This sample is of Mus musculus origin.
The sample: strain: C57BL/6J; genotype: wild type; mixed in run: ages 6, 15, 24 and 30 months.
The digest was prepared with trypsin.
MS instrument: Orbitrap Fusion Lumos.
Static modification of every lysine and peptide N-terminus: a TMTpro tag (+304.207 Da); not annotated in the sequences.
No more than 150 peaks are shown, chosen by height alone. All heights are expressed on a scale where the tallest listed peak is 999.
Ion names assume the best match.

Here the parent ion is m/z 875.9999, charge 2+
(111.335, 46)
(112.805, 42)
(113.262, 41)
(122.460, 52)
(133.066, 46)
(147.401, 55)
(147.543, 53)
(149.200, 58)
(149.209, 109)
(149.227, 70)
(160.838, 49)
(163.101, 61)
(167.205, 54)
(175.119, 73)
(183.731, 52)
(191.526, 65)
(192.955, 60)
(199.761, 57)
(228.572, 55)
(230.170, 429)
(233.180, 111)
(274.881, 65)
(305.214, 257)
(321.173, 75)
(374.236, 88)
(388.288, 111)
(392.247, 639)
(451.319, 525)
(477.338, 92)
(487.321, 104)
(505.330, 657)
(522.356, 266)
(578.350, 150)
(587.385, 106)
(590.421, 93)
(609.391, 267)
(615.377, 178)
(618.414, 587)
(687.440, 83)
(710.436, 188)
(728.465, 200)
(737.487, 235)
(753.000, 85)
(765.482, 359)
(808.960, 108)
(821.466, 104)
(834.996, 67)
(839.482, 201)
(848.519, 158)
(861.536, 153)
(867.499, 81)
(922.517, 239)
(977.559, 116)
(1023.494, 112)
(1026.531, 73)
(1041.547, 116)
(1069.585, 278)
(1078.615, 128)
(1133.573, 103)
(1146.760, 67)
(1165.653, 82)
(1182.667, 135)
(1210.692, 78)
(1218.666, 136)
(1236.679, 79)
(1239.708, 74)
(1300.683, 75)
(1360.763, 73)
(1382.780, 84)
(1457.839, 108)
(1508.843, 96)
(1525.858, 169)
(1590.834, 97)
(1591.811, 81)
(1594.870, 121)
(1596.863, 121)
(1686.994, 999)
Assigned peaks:
451.319	y_1 +K
522.356	y_2 +A
609.391	y_3 +S
710.436	y_4 +T
839.482	y_5 +E
1133.573	y_7 +FM[Oxidation]
392.247	b_1 +S
505.330	b_2 +L
618.414	b_3 +L
765.482	b_4 +F
1300.683	b_9
821.466	y_5-H2O
922.517	y_6-CH4SO
1069.585	y_7-CH4SO
1182.667	y_8-CH4SO
487.321	b_2-H2O
848.519	b_5-CH4SO
977.559	b_6-CH4SO
1078.615	b_7-CH4SO
1236.679	b_9-CH4SO
477.338	a_2
590.421	a_3
737.487	a_4
305.214	whole tag
Likeliest peptide: SLLFM[Oxidation]ETSAK (99%)
Modifications: oxidation on M5 | Matched intensity: 50% | Neutral mass: 1749.985 Da | Order not shown by the fragments: none